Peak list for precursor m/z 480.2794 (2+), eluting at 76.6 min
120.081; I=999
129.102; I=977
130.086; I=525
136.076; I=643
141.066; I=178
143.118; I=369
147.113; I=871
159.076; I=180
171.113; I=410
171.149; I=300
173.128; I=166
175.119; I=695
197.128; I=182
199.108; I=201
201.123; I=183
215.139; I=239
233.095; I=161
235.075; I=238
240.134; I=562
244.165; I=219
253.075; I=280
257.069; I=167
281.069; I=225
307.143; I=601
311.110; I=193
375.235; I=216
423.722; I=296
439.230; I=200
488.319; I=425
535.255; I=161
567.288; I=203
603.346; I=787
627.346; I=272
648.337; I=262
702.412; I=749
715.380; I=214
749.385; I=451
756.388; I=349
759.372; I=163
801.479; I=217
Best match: GTVVDIISR 99%
PTMs: none; Share of listed intensity explained: 27%; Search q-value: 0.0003; From protein: PAS domain-containing serine/threonine-protein kinase (PASK, Q96RG2); Protein positions: 198-206; Termini: one end was not made by the enzyme; Residues whose order the peaks leave open: G1-T2, I7-S8
Labelled peaks:
175.119  y1
375.235  y3
488.319  y4
603.346  y5
702.412  y6
801.479  y7
159.076  b2
141.066  b2-H2O
240.134  b3-H2O

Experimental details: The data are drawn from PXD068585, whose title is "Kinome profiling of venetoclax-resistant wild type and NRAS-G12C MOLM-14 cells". The specimen is from Homo sapiens. Experimental condition: strain: MOLM-14; material: cells; genotype: NRAS G12C; extract: multiplexed kinase inhibitor bead enrichment. Proteins were cut into peptides with trypsin. Mass spectrometer: Q Exactive HF. Fragmentation method: HCD.